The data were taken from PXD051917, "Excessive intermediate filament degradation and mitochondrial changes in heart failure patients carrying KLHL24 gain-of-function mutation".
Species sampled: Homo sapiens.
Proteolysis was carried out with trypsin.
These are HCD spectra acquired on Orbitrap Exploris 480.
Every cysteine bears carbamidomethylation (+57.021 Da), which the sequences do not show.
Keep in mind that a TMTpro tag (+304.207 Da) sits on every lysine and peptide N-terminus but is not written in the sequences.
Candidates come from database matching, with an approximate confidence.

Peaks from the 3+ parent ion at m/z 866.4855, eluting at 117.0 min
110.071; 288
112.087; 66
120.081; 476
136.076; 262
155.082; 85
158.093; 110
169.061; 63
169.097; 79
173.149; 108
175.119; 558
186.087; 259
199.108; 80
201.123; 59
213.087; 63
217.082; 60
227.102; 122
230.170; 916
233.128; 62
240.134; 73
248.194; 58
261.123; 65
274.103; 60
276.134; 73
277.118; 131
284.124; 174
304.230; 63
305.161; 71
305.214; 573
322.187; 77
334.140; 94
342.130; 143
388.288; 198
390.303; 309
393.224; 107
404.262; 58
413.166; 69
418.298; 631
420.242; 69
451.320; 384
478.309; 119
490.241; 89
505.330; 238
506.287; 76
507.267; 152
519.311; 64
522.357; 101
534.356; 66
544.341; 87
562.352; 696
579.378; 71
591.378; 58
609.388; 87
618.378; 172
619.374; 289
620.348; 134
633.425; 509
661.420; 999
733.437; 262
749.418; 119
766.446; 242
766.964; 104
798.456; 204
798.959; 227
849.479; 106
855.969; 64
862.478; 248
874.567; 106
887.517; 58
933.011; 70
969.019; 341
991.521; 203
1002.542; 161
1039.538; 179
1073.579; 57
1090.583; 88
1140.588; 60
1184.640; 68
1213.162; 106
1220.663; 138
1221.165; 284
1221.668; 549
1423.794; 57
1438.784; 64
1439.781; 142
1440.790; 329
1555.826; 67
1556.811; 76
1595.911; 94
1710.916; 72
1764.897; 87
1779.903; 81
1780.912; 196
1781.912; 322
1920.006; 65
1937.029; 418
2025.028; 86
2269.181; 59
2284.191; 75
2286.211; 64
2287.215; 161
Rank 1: LSGVPEDATKEEILNAFR (confidence 0.99)
Intensity explained: 52% | Protein match: RNA-binding protein 6 (RBM6, P78332) | Location: 460-477 | Species: Homo sapiens | Measured neutral mass: 2596.435 Da
Assigned peaks: 112.09 = Imm-R-NH3, 120.08 = Imm-F, 158.09 = y1-NH3, 175.12 = y1, 186.09 = NA internal, 199.11 = PE-CO internal, 227.10 = PE internal, 305.16 = y2-NH3, 305.21 = cleaved tag, 322.19 = y2, 342.13 = PED internal, 390.30 = a1, 393.22 = y3, 413.17 = PEDA internal, 418.30 = b1, 490.24 = y4-NH3, 505.33 = b2, 507.27 = y4, 534.36 = a3, 544.34 = b3-H2O, 562.35 = b3, 620.35 = y5, 633.43 = a4, 661.42 = b4, 733.44 = y6, 798.46 = y11++, 798.96 = y11++ iso1, 855.97 = y12++, 862.48 = y7, 887.52 = b6, 933.01 = b12++, 969.02 = y14++, 991.52 = y8, 1002.54 = b7, 1073.58 = b8, 1090.58 = y17++, 1595.91 = y11, 1920.01 = y14-NH3, 1937.03 = y14